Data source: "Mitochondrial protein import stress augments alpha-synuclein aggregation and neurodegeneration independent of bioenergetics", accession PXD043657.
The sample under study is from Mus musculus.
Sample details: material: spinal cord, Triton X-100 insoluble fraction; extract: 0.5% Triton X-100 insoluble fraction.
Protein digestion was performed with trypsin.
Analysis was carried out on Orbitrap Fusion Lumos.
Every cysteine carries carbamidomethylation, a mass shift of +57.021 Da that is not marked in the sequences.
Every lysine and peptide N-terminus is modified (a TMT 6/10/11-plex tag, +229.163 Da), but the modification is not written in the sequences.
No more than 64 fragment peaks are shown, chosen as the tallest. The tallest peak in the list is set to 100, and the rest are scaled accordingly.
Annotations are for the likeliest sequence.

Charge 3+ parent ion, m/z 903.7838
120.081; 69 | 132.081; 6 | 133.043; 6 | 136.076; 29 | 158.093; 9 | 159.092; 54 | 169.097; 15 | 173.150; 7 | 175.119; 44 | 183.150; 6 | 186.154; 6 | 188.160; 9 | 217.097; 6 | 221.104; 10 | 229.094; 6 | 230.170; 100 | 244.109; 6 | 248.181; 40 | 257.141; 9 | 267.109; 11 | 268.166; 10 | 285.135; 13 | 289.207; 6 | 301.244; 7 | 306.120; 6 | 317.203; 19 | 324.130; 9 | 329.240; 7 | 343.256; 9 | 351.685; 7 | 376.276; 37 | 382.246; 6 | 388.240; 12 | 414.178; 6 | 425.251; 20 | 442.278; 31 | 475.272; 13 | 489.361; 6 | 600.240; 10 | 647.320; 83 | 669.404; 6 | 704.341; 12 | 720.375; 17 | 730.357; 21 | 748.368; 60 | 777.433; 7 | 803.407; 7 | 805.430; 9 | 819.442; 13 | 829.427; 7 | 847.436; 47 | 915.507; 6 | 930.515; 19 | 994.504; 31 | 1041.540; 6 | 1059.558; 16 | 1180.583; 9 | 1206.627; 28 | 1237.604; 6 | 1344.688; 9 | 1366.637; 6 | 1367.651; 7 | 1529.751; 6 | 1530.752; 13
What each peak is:
m/z 120.081: Imm-F
m/z 158.093: y1-NH3
m/z 159.092: Imm-W
m/z 169.097: int. PA
m/z 175.119: y1
m/z 229.094: int. NN
m/z 230.170: tag ion
m/z 244.109: int. WG
m/z 257.141: int. HF-CO
m/z 267.109: int. EH
m/z 268.166: int. PAV
m/z 285.135: int. HF
m/z 289.207: a1
m/z 306.120: int. GEH-H2O
m/z 317.203: b1
m/z 324.130: int. GEH
m/z 388.240: b2
m/z 414.178: int. EHF
m/z 425.251: y4-NH3
m/z 442.278: y4
m/z 475.272: b3
m/z 647.320: b5
m/z 669.404: y6
m/z 720.375: a6
m/z 730.357: b6-H2O
m/z 748.368: b6
m/z 819.442: a7
m/z 829.427: b7-H2O
m/z 847.436: b7
m/z 930.515: y8
m/z 994.504: b8
m/z 1041.540: y9-H2O
m/z 1059.558: y9
m/z 1180.583: b9
m/z 1206.627: y10
m/z 1237.604: b10
m/z 1366.637: b11
m/z 1367.651: b11 M+1
m/z 1529.751: y13
Best match: SASGDTVFWGEHFEFNNLPAVR
Estimated confidence: almost certain
Mods: only the fixed ones; Chemical formula: C121[13C]4H178N31[15N]O36; Precursor mass error: +4.0 ppm; Backbone bonds with an ion: 16 of 21; Measured neutral mass: 2708.330 Da